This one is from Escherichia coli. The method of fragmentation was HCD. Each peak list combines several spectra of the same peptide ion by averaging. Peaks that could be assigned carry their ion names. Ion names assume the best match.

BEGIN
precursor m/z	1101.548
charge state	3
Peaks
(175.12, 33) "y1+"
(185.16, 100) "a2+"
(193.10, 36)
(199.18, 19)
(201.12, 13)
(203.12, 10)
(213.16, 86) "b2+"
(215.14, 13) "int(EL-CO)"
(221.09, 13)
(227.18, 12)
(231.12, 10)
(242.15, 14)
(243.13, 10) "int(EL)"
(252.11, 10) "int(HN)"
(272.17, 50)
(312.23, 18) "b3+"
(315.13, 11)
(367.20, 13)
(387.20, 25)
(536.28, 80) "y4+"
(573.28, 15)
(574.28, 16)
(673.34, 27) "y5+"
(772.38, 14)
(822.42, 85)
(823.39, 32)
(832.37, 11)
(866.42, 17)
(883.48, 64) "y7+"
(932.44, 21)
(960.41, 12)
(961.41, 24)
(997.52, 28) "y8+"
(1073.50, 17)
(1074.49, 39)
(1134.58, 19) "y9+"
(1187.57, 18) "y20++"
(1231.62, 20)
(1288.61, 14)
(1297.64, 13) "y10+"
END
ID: VLVM[Oxidation]YLGHAVELGTYDEVYHNPLHPYTR
Match confidence: good, 85%
Runners-up: other - speculative, 15%
Modified residues: oxidation on M4
Elemental formula: C152H224N38O43S
Calculated monoisotopic mass: 3301.6230 Da
Intensity explained: 48%
Protein match: Oligopeptide transport ATP-binding protein OppF (oppF, P77737)
Residues whose order the peaks leave open: V1-L2, M4-H8, A9-V18, P22-L23, P25-T27